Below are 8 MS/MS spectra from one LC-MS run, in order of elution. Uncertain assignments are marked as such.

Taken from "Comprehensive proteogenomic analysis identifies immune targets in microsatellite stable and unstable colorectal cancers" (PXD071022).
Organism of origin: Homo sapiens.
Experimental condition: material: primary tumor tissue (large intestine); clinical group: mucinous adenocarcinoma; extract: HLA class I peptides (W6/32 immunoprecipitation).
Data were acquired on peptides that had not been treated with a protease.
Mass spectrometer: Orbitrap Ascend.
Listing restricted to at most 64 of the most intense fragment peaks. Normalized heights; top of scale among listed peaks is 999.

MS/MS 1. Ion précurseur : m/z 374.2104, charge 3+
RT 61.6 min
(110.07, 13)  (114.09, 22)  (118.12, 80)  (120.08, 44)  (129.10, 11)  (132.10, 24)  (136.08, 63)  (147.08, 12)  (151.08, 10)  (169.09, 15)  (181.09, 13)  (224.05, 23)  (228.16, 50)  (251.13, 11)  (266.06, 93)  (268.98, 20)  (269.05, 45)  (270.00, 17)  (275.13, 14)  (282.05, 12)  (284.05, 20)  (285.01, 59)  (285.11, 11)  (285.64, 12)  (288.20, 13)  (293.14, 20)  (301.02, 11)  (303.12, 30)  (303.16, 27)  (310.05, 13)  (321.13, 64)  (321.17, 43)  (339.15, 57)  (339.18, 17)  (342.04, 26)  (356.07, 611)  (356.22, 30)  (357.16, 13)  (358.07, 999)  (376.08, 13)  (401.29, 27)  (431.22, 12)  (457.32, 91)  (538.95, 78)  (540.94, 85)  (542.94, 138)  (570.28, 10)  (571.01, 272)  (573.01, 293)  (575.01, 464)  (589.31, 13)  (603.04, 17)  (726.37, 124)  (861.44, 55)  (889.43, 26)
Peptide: no peptide assigned

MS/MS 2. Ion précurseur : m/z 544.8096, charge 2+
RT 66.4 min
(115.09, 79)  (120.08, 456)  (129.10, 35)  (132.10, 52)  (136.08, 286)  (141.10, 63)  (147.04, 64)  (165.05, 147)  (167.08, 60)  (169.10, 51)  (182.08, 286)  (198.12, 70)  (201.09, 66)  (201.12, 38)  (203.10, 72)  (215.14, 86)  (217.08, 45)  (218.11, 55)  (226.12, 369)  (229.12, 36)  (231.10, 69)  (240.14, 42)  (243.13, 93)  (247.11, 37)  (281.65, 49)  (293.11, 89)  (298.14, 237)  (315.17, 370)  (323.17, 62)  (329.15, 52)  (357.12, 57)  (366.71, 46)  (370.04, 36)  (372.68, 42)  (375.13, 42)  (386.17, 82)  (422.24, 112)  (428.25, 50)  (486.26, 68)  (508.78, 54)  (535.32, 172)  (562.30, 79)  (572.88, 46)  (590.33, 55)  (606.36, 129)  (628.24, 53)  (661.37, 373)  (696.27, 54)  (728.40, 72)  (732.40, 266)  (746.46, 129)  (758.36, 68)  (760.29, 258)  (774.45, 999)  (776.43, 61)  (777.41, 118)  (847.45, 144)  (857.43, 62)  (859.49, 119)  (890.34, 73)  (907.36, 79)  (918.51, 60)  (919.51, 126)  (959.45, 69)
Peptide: APAPPQVLPQA
Confidence in the match: confident, 98%
Molecular formula: C50H81N13O14
Cleavages seen: 6 of 10
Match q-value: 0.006
Peak labels:
(115.09, 79) [unassigned]  (120.08, 456) [unassigned]  (129.10, 35) [unassigned]  (132.10, 52) [unassigned]  (136.08, 286) [unassigned]  (141.10, 63) [a2]  (147.04, 64) [unassigned]  (165.05, 147) [unassigned]  (167.08, 60) [unassigned]  (169.10, 51) [b2]  (182.08, 286) [unassigned]  (198.12, 70) [unassigned]  (201.09, 66) [y2-NH3]  (201.12, 38) [unassigned]  (203.10, 72) [unassigned]  (215.14, 86) [unassigned]  (217.08, 45) [unassigned]  (218.11, 55) [y2]  (226.12, 369) [unassigned]  (229.12, 36) [unassigned]  (231.10, 69) [unassigned]  (240.14, 42) [b3]  (243.13, 93) [unassigned]  (247.11, 37) [unassigned]  (281.65, 49) [unassigned]  (293.11, 89) [unassigned]  (298.14, 237) [y3-NH3]  (315.17, 370) [y3]  (323.17, 62) [internal PPQ]  (329.15, 52) [unassigned]  (357.12, 57) [unassigned]  (366.71, 46) [unassigned]  (370.04, 36) [unassigned]  (372.68, 42) [unassigned]  (375.13, 42) [unassigned]  (386.17, 82) [unassigned]  (422.24, 112) [internal PPQV]  (428.25, 50) [y4]  (486.26, 68) [unassigned]  (508.78, 54) [unassigned]  (535.32, 172) [internal PPQVL]  (562.30, 79) [b6]  (572.88, 46) [unassigned]  (590.33, 55) [internal PAPPQV]  (606.36, 129) [unassigned]  (628.24, 53) [unassigned]  (661.37, 373) [b7]  (696.27, 54) [unassigned]  (728.40, 72) [unassigned]  (732.40, 266) [unassigned]  (746.46, 129) [a8]  (758.36, 68) [unassigned]  (760.29, 258) [unassigned]  (774.45, 999) [b8]  (776.43, 61) [unassigned]  (777.41, 118) [unassigned]  (847.45, 144) [unassigned]  (857.43, 62) [unassigned]  (859.49, 119) [unassigned]  (890.34, 73) [unassigned]  (907.36, 79) [unassigned]  (918.51, 60) [unassigned]  (919.51, 126) [unassigned]  (959.45, 69) [unassigned]

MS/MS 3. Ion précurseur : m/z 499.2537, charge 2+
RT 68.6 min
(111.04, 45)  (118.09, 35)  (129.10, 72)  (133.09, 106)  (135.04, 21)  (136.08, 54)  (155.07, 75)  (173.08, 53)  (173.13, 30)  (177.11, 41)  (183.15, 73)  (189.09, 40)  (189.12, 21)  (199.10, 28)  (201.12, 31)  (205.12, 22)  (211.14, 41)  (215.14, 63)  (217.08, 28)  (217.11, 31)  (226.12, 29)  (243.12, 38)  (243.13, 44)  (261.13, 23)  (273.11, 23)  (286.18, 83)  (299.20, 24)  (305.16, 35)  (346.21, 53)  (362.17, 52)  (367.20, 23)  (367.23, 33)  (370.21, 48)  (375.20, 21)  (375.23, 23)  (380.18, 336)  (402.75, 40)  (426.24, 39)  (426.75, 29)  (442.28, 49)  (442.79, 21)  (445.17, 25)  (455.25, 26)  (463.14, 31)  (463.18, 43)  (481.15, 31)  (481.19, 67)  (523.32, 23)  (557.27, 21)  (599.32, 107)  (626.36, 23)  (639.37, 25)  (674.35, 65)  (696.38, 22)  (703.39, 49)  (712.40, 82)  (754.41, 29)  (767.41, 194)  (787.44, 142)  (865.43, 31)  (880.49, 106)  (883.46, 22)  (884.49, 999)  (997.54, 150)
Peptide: unidentified

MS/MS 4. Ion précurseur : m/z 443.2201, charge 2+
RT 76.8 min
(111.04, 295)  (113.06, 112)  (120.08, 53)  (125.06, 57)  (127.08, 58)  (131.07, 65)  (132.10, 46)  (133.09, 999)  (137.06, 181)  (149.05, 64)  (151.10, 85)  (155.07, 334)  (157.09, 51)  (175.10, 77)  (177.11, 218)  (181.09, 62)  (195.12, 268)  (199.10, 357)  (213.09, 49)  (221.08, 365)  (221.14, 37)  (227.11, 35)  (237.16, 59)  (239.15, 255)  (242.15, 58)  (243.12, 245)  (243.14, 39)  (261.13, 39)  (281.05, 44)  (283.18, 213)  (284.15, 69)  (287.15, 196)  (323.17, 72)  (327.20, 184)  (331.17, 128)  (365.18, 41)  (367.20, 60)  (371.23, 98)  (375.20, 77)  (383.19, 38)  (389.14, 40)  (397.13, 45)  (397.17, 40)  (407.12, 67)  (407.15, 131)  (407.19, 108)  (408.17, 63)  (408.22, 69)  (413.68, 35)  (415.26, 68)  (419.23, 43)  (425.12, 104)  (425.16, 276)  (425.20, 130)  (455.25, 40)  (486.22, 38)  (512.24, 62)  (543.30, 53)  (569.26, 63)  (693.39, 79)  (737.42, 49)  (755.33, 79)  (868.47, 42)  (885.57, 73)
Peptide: APDVEGQGL
Confidence in the match: possible, 50%
Peak labels:
(111.04, 295) [unassigned]  (113.06, 112) [unassigned]  (120.08, 53) [unassigned]  (125.06, 57) [unassigned]  (127.08, 58) [unassigned]  (131.07, 65) [unassigned]  (132.10, 46) [y1]  (133.09, 999) [unassigned]  (137.06, 181) [unassigned]  (149.05, 64) [unassigned]  (151.10, 85) [unassigned]  (155.07, 334) [unassigned]  (157.09, 51) [unassigned]  (175.10, 77) [unassigned]  (177.11, 218) [unassigned]  (181.09, 62) [unassigned]  (195.12, 268) [unassigned]  (199.10, 357) [unassigned]  (213.09, 49) [unassigned]  (221.08, 365) [unassigned]  (221.14, 37) [unassigned]  (227.11, 35) [unassigned]  (237.16, 59) [unassigned]  (239.15, 255) [unassigned]  (242.15, 58) [unassigned]  (243.12, 245) [unassigned]  (243.14, 39) [unassigned]  (261.13, 39) [unassigned]  (281.05, 44) [unassigned]  (283.18, 213) [unassigned]  (284.15, 69) [unassigned]  (287.15, 196) [unassigned]  (323.17, 72) [unassigned]  (327.20, 184) [unassigned]  (331.17, 128) [unassigned]  (365.18, 41) [b4-H2O]  (367.20, 60) [unassigned]  (371.23, 98) [unassigned]  (375.20, 77) [unassigned]  (383.19, 38) [b4]  (389.14, 40) [unassigned]  (397.13, 45) [unassigned]  (397.17, 40) [unassigned]  (407.12, 67) [unassigned]  (407.15, 131) [unassigned]  (407.19, 108) [unassigned]  (408.17, 63) [unassigned]  (408.22, 69) [unassigned]  (413.68, 35) [unassigned]  (415.26, 68) [unassigned]  (419.23, 43) [unassigned]  (425.12, 104) [unassigned]  (425.16, 276) [unassigned]  (425.20, 130) [unassigned]  (455.25, 40) [unassigned]  (486.22, 38) [y5-NH3]  (512.24, 62) [b5]  (543.30, 53) [unassigned]  (569.26, 63) [b6]  (693.39, 79) [unassigned]  (737.42, 49) [unassigned]  (755.33, 79) [unassigned]  (868.47, 42) [unassigned]  (885.57, 73) [unassigned]

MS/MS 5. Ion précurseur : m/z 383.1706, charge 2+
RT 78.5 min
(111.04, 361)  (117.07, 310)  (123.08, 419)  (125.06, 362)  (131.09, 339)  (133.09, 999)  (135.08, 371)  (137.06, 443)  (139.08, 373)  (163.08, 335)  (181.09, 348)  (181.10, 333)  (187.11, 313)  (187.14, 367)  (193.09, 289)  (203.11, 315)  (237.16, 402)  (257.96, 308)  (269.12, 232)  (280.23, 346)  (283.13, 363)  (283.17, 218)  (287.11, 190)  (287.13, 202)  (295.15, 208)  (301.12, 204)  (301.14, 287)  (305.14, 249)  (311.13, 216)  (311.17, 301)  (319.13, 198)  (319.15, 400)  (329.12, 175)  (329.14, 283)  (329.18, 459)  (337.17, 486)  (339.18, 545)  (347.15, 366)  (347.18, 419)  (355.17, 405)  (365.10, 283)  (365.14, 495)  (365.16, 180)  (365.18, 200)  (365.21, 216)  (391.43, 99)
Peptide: no peptide assigned

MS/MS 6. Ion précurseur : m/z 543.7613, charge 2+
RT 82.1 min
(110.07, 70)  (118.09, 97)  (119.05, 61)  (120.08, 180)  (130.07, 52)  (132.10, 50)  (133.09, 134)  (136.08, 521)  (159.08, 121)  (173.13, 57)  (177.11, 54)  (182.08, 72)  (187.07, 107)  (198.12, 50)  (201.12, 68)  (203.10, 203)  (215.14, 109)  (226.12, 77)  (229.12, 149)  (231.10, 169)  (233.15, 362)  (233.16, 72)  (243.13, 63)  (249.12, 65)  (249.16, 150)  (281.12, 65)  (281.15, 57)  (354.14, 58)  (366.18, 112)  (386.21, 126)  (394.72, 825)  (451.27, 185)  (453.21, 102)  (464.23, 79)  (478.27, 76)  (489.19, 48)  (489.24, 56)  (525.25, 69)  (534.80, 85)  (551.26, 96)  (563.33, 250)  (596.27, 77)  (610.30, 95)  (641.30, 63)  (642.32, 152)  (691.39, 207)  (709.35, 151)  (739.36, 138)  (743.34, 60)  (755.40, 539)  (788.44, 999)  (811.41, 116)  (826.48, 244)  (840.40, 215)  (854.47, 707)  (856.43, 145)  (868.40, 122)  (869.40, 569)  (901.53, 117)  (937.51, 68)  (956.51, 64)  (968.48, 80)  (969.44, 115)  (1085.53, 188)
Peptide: TELDHIMEV
Confidence in the match: probable, 90%
Molecular formula: C46H75N11O17S
Cleavages seen: 6 of 8
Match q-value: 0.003
Peak labels:
(110.07, 70) [imm(H)]  (118.09, 97) [y1]  (119.05, 61) [unassigned]  (120.08, 180) [unassigned]  (130.07, 52) [unassigned]  (132.10, 50) [unassigned]  (133.09, 134) [unassigned]  (136.08, 521) [unassigned]  (159.08, 121) [unassigned]  (173.13, 57) [unassigned]  (177.11, 54) [unassigned]  (182.08, 72) [unassigned]  (187.07, 107) [unassigned]  (198.12, 50) [unassigned]  (201.12, 68) [unassigned]  (203.10, 203) [a2]  (215.14, 109) [unassigned]  (226.12, 77) [unassigned]  (229.12, 149) [y2-H2O]  (231.10, 169) [b2]  (233.15, 362) [unassigned]  (233.16, 72) [unassigned]  (243.13, 63) [unassigned]  (249.12, 65) [unassigned]  (249.16, 150) [unassigned]  (281.12, 65) [unassigned]  (281.15, 57) [unassigned]  (354.14, 58) [unassigned]  (366.18, 112) [unassigned]  (386.21, 126) [unassigned]  (394.72, 825) [unassigned]  (451.27, 185) [unassigned]  (453.21, 102) [unassigned]  (464.23, 79) [unassigned]  (478.27, 76) [unassigned]  (489.19, 48) [unassigned]  (489.24, 56) [unassigned]  (525.25, 69) [unassigned]  (534.80, 85) [unassigned]  (551.26, 96) [unassigned]  (563.33, 250) [unassigned]  (596.27, 77) [b5]  (610.30, 95) [y5-H2O]  (641.30, 63) [unassigned]  (642.32, 152) [unassigned]  (691.39, 207) [unassigned]  (709.35, 151) [b6]  (739.36, 138) [unassigned]  (743.34, 60) [y6]  (755.40, 539) [unassigned]  (788.44, 999) [unassigned]  (811.41, 116) [unassigned]  (826.48, 244) [unassigned]  (840.40, 215) [b7]  (854.47, 707) [unassigned]  (856.43, 145) [y7]  (868.40, 122) [unassigned]  (869.40, 569) [unassigned]  (901.53, 117) [unassigned]  (937.51, 68) [unassigned]  (956.51, 64) [unassigned]  (968.48, 80) [unassigned]  (969.44, 115) [b8]  (1085.53, 188) [unassigned]

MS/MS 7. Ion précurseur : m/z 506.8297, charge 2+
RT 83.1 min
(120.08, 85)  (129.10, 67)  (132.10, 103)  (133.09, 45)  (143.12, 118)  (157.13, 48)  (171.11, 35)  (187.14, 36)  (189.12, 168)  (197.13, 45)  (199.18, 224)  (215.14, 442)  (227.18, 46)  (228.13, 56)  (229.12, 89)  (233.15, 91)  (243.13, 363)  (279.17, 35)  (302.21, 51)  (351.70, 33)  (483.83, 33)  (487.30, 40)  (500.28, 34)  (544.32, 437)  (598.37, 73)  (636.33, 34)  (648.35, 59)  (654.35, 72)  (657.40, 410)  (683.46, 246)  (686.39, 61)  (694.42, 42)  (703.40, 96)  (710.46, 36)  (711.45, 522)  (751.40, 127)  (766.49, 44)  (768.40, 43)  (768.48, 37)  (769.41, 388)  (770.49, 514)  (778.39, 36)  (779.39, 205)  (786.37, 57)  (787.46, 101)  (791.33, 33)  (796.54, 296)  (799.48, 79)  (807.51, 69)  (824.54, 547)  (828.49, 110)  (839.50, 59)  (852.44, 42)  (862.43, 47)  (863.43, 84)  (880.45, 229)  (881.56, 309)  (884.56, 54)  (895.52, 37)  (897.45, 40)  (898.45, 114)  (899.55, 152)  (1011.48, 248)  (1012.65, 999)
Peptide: KERLAILGI
Confidence in the match: probable, 85%
Close rivals: TRLLNILGL (unlikely, 5%)
Molecular formula: C46H85N13O12
Cleavages seen: 5 of 8
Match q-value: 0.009
Peak labels (best match):
(120.08, 85) [unassigned]  (129.10, 67) [unassigned]  (132.10, 103) [y1]  (133.09, 45) [unassigned]  (143.12, 118) [unassigned]  (157.13, 48) [unassigned]  (171.11, 35) [y2-H2O]  (187.14, 36) [unassigned]  (189.12, 168) [y2]  (197.13, 45) [unassigned]  (199.18, 224) [unassigned]  (215.14, 442) [unassigned]  (227.18, 46) [unassigned]  (228.13, 56) [unassigned]  (229.12, 89) [unassigned]  (233.15, 91) [unassigned]  (243.13, 363) [unassigned]  (279.17, 35) [unassigned]  (302.21, 51) [y3]  (351.70, 33) [unassigned]  (483.83, 33) [unassigned]  (487.30, 40) [unassigned]  (500.28, 34) [unassigned]  (544.32, 437) [unassigned]  (598.37, 73) [b5]  (636.33, 34) [unassigned]  (648.35, 59) [unassigned]  (654.35, 72) [unassigned]  (657.40, 410) [unassigned]  (683.46, 246) [a6]  (686.39, 61) [unassigned]  (694.42, 42) [b6-NH3]  (703.40, 96) [unassigned]  (710.46, 36) [unassigned]  (711.45, 522) [b6]  (751.40, 127) [unassigned]  (766.49, 44) [unassigned]  (768.40, 43) [unassigned]  (768.48, 37) [unassigned]  (769.41, 388) [unassigned]  (770.49, 514) [unassigned]  (778.39, 36) [unassigned]  (779.39, 205) [unassigned]  (786.37, 57) [unassigned]  (787.46, 101) [unassigned]  (791.33, 33) [unassigned]  (796.54, 296) [a7]  (799.48, 79) [unassigned]  (807.51, 69) [b7-NH3]  (824.54, 547) [b7]  (828.49, 110) [unassigned]  (839.50, 59) [unassigned]  (852.44, 42) [unassigned]  (862.43, 47) [unassigned]  (863.43, 84) [unassigned]  (880.45, 229) [unassigned]  (881.56, 309) [b8]  (884.56, 54) [y8]  (895.52, 37) [unassigned]  (897.45, 40) [unassigned]  (898.45, 114) [unassigned]  (899.55, 152) [unassigned]  (1011.48, 248) [unassigned]  (1012.65, 999) [precursor]

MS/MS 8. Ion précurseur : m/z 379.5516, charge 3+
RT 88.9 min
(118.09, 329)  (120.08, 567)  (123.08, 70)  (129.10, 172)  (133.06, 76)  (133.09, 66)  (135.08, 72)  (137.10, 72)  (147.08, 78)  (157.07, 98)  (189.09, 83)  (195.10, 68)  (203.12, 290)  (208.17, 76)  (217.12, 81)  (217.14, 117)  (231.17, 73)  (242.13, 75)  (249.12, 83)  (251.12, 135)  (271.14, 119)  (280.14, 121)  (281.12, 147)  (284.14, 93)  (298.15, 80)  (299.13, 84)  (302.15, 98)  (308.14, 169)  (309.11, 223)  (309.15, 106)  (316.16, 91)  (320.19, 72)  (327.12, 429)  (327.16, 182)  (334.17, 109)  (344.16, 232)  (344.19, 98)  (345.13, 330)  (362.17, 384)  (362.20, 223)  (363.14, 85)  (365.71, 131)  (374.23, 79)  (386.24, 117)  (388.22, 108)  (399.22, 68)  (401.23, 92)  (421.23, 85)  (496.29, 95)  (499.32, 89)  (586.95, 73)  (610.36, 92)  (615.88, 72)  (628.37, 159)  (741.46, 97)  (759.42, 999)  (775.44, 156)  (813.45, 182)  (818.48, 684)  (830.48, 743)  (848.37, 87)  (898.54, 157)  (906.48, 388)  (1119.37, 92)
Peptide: KEKLEFMLV
Confidence in the match: confident, 98%
Molecular formula: C53H89N11O14S
Cleavages seen: 6 of 8
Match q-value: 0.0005
Peak labels:
(118.09, 329) [y1]  (120.08, 567) [imm(F)]  (123.08, 70) [unassigned]  (129.10, 172) [unassigned]  (133.06, 76) [unassigned]  (133.09, 66) [unassigned]  (135.08, 72) [unassigned]  (137.10, 72) [unassigned]  (147.08, 78) [unassigned]  (157.07, 98) [unassigned]  (189.09, 83) [unassigned]  (195.10, 68) [unassigned]  (203.12, 290) [unassigned]  (208.17, 76) [unassigned]  (217.12, 81) [unassigned]  (217.14, 117) [unassigned]  (231.17, 73) [y2]  (242.13, 75) [unassigned]  (249.12, 83) [unassigned]  (251.12, 135) [unassigned]  (271.14, 119) [unassigned]  (280.14, 121) [unassigned]  (281.12, 147) [unassigned]  (284.14, 93) [unassigned]  (298.15, 80) [unassigned]  (299.13, 84) [unassigned]  (302.15, 98) [unassigned]  (308.14, 169) [unassigned]  (309.11, 223) [unassigned]  (309.15, 106) [unassigned]  (316.16, 91) [unassigned]  (320.19, 72) [unassigned]  (327.12, 429) [unassigned]  (327.16, 182) [unassigned]  (334.17, 109) [unassigned]  (344.16, 232) [unassigned]  (344.19, 98) [unassigned]  (345.13, 330) [unassigned]  (362.17, 384) [unassigned]  (362.20, 223) [unassigned]  (363.14, 85) [unassigned]  (365.71, 131) [unassigned]  (374.23, 79) [unassigned]  (386.24, 117) [b3]  (388.22, 108) [b6(2+)]  (399.22, 68) [unassigned]  (401.23, 92) [unassigned]  (421.23, 85) [unassigned]  (496.29, 95) [unassigned]  (499.32, 89) [b4]  (586.95, 73) [unassigned]  (610.36, 92) [b5-H2O]  (615.88, 72) [unassigned]  (628.37, 159) [b5]  (741.46, 97) [unassigned]  (759.42, 999) [unassigned]  (775.44, 156) [b6]  (813.45, 182) [unassigned]  (818.48, 684) [unassigned]  (830.48, 743) [unassigned]  (848.37, 87) [unassigned]  (898.54, 157) [unassigned]  (906.48, 388) [b7]  (1119.37, 92) [unassigned]